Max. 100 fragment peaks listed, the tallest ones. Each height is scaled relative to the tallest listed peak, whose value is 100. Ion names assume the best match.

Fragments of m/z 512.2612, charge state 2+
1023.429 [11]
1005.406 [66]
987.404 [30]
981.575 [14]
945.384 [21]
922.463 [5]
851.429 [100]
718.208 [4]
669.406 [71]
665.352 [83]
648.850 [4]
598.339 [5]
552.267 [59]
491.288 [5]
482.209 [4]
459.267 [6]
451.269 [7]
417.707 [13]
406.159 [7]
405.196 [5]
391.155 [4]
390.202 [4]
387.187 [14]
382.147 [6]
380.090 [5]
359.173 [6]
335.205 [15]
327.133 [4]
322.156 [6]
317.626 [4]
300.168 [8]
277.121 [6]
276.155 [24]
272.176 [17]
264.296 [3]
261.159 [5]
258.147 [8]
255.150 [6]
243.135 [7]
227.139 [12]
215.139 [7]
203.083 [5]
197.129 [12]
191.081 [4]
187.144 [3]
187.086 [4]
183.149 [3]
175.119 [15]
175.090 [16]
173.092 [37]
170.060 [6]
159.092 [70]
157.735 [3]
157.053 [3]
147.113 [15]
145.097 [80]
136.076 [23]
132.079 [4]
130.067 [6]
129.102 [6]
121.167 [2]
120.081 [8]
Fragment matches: 120.081 immonium F | 129.102 y1-H2O | 145.097 a2 | 147.113 y1 | 159.092 immonium W | 173.092 b2 | 258.147 y2-H2O | 261.159 int(LF) | 272.176 int(WL-CO) | 276.155 y2 | 300.168 int(WL) | 359.173 b3 | 387.187 y3-H2O | 390.202 int(LFE) | 405.196 y3 | 406.159 int(FEE) | 417.707 y6-NH3^2+ | 552.267 y4 | 665.352 y5 | 851.429 y6 | 922.463 y7
Best match: TAWLFEEK (0.99)
Mass error: +0.5 ppm | Explained intensity: 56%

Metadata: The study covers Spodoptera frugiperda and Trichoplusia ni. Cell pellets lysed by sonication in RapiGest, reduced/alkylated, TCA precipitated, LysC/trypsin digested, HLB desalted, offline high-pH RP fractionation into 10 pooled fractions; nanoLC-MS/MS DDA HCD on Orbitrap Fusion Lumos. Conditions of this sample: strain: High Five; material: cells; extract: tryptic peptides, high pH reversed-phase prefractionated; method: MaxQuant Andromeda peak list, HCD FTMS. Protease for the digest: trypsin. Fragments with a clear isotope pattern were recalculated as singly charged ions.